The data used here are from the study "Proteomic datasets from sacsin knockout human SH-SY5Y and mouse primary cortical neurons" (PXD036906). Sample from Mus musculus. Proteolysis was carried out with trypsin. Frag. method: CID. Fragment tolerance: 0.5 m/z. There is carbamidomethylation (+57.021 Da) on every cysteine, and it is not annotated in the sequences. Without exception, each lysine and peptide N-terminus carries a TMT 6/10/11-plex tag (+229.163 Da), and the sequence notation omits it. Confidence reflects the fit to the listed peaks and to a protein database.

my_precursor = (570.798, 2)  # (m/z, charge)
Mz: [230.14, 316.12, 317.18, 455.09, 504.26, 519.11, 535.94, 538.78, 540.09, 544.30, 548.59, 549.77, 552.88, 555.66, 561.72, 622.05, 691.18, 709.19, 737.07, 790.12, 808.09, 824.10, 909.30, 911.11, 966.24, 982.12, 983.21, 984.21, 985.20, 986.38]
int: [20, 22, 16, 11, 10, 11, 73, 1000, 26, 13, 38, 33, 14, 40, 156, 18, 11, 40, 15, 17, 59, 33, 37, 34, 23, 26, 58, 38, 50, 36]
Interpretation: SSSMSVTGR
Confidence in the match: 0.99
Alternative assignments: nothing close
Modified residues: only the fixed ones
Backbone bonds with an ion: 6 of 8
Source protein: Neuron navigator 1 (Nav1, Q8CH77)
Position in protein: 682-690
Species: Mus musculus
Neutral mass: 1139.581 Da
Residues the ladder does not order: S2-M4
Peak assignments:
561.72,p-H2O++
622.05,b4
709.19,b5
808.09,b6
824.10,y8
909.30,b7
966.24,b8